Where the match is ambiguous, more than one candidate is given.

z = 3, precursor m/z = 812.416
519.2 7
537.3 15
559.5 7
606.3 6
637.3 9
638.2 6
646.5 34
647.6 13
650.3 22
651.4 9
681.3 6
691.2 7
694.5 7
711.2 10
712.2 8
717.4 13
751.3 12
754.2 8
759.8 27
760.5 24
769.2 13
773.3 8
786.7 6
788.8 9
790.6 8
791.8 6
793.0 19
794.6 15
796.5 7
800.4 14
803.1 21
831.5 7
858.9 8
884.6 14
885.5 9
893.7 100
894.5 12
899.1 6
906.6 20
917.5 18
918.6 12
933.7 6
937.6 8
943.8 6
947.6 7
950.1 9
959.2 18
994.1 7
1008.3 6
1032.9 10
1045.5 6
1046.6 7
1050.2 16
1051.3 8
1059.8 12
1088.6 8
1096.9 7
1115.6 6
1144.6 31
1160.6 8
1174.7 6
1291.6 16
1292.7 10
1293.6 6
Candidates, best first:
1. MIEYIPGLAGVPATESSISSIDGK (high)
Modified residues: none
Molecular formula: C107H175N25O37S
Intensity explained: 50%
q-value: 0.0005
Peak annotations:
* 606.3 = y6
* 1291.6 = y13
* 646.5 = y13^2+
* 759.8 = y16^2+
* 893.7 = y19^2+
* 537.3 = b4
* 650.3 = b5
* 917.5 = b8
* 1045.5 = b10
* 1144.6 = b11
* 858.9 = b17^2+
* 959.2 = b19^2+
* 637.3 = y13-H2O^2+
* 884.6 = y19-H2O^2+
* 906.6 = b18-H2O^2+
* 1050.2 = b21-H2O^2+
* 950.1 = y20^2+ or b19-H2O^2+
* 651.4 = b5 13C
* 918.6 = b8 13C
* 1292.7 = y13 13C

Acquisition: The study covers Bathymodiolus thermophilus and Bathymodiolus azoricus. Recorded for this sample: material: gill tissue. Enzyme: trypsin. Fragment tolerance: 0.5 m/z.